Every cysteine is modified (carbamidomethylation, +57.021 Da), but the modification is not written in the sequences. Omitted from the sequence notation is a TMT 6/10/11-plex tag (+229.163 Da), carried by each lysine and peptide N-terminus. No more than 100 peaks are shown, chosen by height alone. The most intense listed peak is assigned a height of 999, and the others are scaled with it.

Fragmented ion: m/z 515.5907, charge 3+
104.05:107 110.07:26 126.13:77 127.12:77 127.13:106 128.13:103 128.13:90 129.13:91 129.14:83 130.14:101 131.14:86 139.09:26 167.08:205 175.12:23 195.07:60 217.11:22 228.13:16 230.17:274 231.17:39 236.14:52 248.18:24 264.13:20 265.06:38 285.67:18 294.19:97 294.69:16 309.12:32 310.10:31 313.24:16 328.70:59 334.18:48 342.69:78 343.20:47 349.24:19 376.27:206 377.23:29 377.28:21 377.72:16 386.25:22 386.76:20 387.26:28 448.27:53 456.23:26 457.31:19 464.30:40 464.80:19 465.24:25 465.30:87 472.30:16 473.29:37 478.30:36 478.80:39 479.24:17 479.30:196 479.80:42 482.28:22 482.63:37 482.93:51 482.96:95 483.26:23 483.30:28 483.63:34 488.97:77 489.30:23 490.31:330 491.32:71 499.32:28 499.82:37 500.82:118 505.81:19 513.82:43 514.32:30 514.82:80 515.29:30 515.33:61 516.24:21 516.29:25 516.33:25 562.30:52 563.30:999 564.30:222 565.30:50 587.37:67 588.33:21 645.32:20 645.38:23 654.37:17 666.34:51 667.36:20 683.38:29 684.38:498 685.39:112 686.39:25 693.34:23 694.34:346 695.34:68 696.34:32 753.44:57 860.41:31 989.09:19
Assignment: FADMPS(+79.97)PNK
Conf.: secure
Molecular formula: C60[13C]8H108N13[15N]2O21PS | Mass error: -0.6 ppm | Backbone bonds with an ion: 7 of 8 | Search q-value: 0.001 | Protein match: WW domain-binding protein 11 (wbp11, Q6P0D5) | Observed mass: 1543.750 Da | Stretches of unproven order: P5-S6
Fragment ions: 376.27 is y1, 490.31 is y2, 587.37 is y3, 294.19 is y3++, 377.23 is b1, 448.27 is b2, 563.30 is b3, 694.34 is b4, 472.30 is y2-H2O, 473.29 is y2-NH3, 285.67 is y3-NH3++, 328.70 is y4-H3PO4++, 753.44 is y5-H3PO4, 860.41 is b6-H3PO4, 349.24 is a1, 666.34 is a4, 482.93 is precursor-H3PO4+++, 265.06 is int(PS(+79.97)), 104.05 is imm. M, 230.17 is cleaved tag, 126.13 is reporter ion, 127.12 is reporter ion, 127.13 is reporter ion, 128.13 is reporter ion, 128.13 is reporter ion, 129.13 is reporter ion, 129.14 is reporter ion, 130.14 is reporter ion, 131.14 is reporter ion, 231.17 is cleaved tag iso1, 294.69 is y3++ iso1, 377.28 is y1 iso1, 483.26 is precursor-H3PO4+++ iso1, 491.32 is y2 iso1, 564.30 is b3 iso1, 565.30 is b3 iso2, 695.34 is b4 iso1, 696.34 is b4 iso2

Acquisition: The sample material stems from Danio rerio. Experimental condition: material: liver; extract: IMAC phosphopeptide enrichment; tmt mix: wild type and elovl6 knockout livers. Proteins were subjected to digestion with trypsin. The fragmentation method was HCD, and the measurements were made on Q Exactive Plus.